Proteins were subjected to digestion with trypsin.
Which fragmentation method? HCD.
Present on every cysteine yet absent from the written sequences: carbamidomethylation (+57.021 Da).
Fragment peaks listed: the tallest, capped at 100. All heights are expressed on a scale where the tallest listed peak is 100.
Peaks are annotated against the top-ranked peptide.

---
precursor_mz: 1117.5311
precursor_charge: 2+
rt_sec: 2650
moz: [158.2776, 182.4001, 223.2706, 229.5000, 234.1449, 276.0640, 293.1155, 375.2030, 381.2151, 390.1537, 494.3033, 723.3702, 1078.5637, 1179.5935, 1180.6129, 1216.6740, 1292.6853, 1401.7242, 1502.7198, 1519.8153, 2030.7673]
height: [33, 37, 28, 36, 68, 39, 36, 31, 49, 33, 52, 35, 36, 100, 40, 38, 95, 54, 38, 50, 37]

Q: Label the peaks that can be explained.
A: y2 (234.1449), y3 (381.2151), y4 (494.3033), y6 (723.3702), y9 (1078.5637), y10 (1179.5935), y11 (1292.6853), y13 (1519.8153), b2 (293.1155), internal-CD (276.0640), internal-FNL (375.2030)

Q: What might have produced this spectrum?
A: YECDFNLLTNQLNDIFSK (0.99)

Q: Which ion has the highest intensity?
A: The ion observed at m/z 1179.5935 is y10. It represents the last 10 residues (TNQLNDIFSK), charge 1+.